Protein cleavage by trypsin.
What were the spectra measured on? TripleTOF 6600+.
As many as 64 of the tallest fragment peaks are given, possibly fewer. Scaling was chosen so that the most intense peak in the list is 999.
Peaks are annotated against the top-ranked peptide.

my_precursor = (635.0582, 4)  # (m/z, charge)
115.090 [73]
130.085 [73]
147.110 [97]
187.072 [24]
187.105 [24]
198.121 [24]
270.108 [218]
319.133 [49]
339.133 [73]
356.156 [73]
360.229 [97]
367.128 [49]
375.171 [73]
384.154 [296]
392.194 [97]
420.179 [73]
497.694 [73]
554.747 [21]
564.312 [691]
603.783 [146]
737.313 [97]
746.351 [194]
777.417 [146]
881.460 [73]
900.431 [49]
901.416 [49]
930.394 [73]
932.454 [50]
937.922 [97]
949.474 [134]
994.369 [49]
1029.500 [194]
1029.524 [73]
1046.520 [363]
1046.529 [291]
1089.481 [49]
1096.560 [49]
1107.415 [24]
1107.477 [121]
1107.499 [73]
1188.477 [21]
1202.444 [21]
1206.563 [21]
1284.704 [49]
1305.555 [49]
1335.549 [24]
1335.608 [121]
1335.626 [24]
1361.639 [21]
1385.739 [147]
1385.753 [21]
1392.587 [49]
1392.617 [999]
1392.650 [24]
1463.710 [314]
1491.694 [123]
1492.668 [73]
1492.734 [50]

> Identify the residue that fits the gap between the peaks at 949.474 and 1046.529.
Taking the difference yields 97.055, in agreement with proline (P), residue mass 97.053.

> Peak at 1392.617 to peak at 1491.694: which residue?
Gap of 99.077 observed, consistent with residue mass 99.068 for valine (V).

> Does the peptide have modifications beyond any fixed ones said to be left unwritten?
Yes, report oxidation on M4.

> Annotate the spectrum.
147.110 = y1 +K, 360.229 = y3 +NV, 564.312 = y5 +GF, 777.417 = y7 +NV, 949.474 = y9 +GD, 1046.529 = y10 +P, 187.105 = b2 +SV, 737.313 = b6, 1107.499 = b9 +EQL, 1206.563 = b10 +V, 603.783 = b10^2+, 1335.608 = b11 +E, 1392.617 = b12 +G, 1491.694 = b13 +V, 746.351 = b13^2+, 937.922 = b17^2+, 1089.481 = b20^2+ +VGF, 130.085 = y1-17, 932.454 = y9-17, 1029.500 = y10-17, 187.072 = int EG, 270.108 = int PGD, 384.154 = int PGDN

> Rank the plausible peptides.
{"SVEM[+15.9949]HHEQLVEGVPGDNVGFNVK": "98%"}

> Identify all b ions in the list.
b2, b6, b9, b10, b11, b12, b13, b17 and b20.